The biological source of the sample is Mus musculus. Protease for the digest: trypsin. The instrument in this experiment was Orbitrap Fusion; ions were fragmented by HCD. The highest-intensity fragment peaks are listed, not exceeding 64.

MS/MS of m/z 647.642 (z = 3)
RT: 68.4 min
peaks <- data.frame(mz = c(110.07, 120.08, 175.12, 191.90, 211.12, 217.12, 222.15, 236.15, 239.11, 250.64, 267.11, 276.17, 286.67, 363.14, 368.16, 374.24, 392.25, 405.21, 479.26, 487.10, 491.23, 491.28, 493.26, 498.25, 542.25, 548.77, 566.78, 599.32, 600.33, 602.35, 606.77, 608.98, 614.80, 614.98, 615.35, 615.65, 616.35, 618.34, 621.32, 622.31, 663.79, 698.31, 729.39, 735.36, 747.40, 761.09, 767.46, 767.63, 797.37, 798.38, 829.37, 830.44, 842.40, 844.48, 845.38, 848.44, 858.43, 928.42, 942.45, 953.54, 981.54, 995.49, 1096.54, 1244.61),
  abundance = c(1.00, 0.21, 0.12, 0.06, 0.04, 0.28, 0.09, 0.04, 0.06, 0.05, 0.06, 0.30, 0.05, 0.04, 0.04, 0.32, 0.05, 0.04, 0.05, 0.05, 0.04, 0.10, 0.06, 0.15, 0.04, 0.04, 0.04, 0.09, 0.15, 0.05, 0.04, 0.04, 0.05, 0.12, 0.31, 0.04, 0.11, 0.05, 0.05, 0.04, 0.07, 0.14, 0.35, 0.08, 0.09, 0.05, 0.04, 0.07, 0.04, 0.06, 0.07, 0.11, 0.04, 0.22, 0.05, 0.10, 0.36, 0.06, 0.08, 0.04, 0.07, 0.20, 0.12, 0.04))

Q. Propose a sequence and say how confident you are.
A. (tmtpro)-S(ph)PEFTHENPLETR [secure]

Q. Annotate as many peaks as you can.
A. 110.07 -> H immonium, 858.43 -> y(7), 729.39 -> y(6), 276.17 -> y(2), 120.08 -> F immonium, 995.49 -> y(8), 600.33 -> b(3)-H3PO4, 498.25 -> y(8)^2+, 698.31 -> b(3), 614.98 -> precursor-H3PO4^3+, 175.12 -> y(1), 1096.54 -> y(9), 848.44 -> b(5)-H3PO4, 747.40 -> b(4)-H3PO4, 735.36 -> y(12)^2+, 663.79 -> b(8)^2+, 267.11 -> HE internal, 493.26 -> b(6)-H3PO4^2+, 239.11 -> TH internal, 928.42 -> b(5)-H2O, 845.38 -> b(4), 614.80 -> b(8)-H3PO4^2+, 542.25 -> b(6)^2+, 211.12 -> TH-CO internal, 622.31 -> y(10)^2+, 405.21 -> y(3), 368.16 -> THE internal, 548.77 -> y(9)^2+, 606.77 -> b(7)^2+

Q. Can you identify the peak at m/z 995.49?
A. Peak at m/z 995.49, assigned y(8): the last 8 residues (HENPLETR), charge 1+.

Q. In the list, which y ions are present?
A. y1, y2, y3, y6, y7, y8, y9, y10 and y12.